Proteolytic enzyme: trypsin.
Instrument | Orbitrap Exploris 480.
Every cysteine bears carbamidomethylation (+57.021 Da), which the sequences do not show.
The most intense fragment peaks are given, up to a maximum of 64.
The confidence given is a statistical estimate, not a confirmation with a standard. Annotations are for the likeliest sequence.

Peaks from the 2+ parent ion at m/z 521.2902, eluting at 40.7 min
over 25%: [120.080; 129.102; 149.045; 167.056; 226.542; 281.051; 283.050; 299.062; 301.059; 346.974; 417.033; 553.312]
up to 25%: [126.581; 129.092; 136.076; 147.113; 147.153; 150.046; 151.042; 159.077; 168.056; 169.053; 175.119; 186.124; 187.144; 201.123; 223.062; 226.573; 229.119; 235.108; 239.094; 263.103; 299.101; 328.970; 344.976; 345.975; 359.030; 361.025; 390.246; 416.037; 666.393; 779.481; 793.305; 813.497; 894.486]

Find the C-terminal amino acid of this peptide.
Arginine, R.

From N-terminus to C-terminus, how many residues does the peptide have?
It contains 8 residues.

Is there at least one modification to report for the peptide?
No reportable modification.

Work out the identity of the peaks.
175.12 [y1], 390.25 [y3], 553.31 [y4], 666.39 [y5], 779.48 [y6], 263.10 [b2], 235.11 [a2], 120.08 [F immonium], 136.08 [Y immonium]

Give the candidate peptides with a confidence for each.
FDLLYSKR
Probability correct: 99%
Runners-up: none in contention

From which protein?
Tubulin alpha chain (DAEQUDRAFT_722701, A0A165SVD7, Daedalea quercina), residues 394 to 401; the same sequence is also encoded elsewhere (other genes: 3).